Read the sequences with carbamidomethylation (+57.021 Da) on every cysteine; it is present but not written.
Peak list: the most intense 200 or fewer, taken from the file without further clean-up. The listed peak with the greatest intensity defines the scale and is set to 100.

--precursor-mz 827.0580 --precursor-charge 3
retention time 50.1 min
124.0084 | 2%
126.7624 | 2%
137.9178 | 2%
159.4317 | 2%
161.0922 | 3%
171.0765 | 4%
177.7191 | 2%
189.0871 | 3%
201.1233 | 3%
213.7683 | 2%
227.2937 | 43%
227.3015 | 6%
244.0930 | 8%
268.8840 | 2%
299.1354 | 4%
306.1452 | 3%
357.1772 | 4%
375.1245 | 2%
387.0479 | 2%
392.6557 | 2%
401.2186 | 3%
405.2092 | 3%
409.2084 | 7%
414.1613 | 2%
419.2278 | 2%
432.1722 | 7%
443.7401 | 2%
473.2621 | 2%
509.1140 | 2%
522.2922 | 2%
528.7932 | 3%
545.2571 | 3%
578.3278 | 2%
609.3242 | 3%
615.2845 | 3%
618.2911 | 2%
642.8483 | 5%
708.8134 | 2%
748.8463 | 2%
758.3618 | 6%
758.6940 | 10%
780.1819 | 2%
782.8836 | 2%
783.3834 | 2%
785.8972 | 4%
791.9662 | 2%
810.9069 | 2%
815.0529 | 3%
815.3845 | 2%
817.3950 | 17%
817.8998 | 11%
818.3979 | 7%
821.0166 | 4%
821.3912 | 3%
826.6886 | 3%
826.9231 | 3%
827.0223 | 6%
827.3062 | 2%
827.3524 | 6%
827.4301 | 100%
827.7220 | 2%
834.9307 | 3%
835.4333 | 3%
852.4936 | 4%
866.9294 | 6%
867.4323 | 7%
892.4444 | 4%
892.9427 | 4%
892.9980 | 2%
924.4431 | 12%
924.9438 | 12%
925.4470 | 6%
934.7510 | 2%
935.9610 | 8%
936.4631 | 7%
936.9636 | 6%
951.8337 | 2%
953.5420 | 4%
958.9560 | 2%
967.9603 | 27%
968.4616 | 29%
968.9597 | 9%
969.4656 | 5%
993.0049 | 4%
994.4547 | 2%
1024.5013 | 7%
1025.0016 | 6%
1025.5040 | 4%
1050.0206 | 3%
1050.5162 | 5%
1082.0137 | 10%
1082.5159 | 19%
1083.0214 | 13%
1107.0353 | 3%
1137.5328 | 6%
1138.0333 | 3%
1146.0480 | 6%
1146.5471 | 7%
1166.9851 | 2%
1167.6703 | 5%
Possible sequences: {"STQDLSDVSM[+15.9949]DEVGIPLRN[+0.9840]TER": "95%"}
Modified residues: oxidation on M10 and deamidation on N19; Chemical formula: C100H167N29O42S; Calculated mass: 2478.1544 Da; Precursor mass error: -0.9 ppm; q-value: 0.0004; Taxon: Homo sapiens; Neutral mass: 2478.152 Da; Order taken from the database: S1-T2, S9-D11, G14-I15, P16-N19, T20-R22
Ions assigned:
- 405.2092: y3
- 443.7401: y7++
- 528.7932: y9++
- 578.3278: y10++
- 642.8483: y11++
- 817.3950: y14++
- 866.9294: y15++
- 924.4431: y16++
- 967.9603: y17++
- 1024.5013: y18++
- 1082.0137: y19++
- 1146.0480: y20++
- 189.0871: b2
- 432.1722: b4
- 545.2571: b5
- 834.9307: y15-CH4SO++
- 892.4444: y16-CH4SO++
- 935.9610: y17-CH4SO++
- 958.9560: y17-H2O++
- 1050.0206: y19-CH4SO++
- 1137.5328: y20-NH3++
- 171.0765: b2-H2O
- 299.1354: b3-H2O
- 414.1613: b4-H2O
- 161.0922: a2
- 357.1772: int(QDL)
- 817.8998: y14++ 13C
- 818.3979: y14++ 13C2
- 835.4333: y15-CH4SO++ 13C
- 867.4323: y15++ 13C
- 892.9427: y16-CH4SO++ 13C
- 924.9438: y16++ 13C
- 925.4470: y16++ 13C2
- 936.4631: y17-CH4SO++ 13C
- 936.9636: y17-CH4SO++ 13C2
- 968.4616: y17++ 13C
- 968.9597: y17++ 13C2
- 969.4656: y17++ 13C3
- 1025.0016: y18++ 13C
- 1025.5040: y18++ 13C2
- 1050.5162: y19-CH4SO++ 13C
- 1082.5159: y19++ 13C
- 1083.0214: y19++ 13C2
- 1138.0333: y20-NH3++ 13C
- 1146.5471: y20++ 13C

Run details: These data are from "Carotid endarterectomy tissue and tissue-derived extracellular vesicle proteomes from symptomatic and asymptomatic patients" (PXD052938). Derived from Homo sapiens. Proteins were subjected to digestion with trypsin. Note that the data were acquired on Orbitrap Exploris 480 with HCD fragmentation.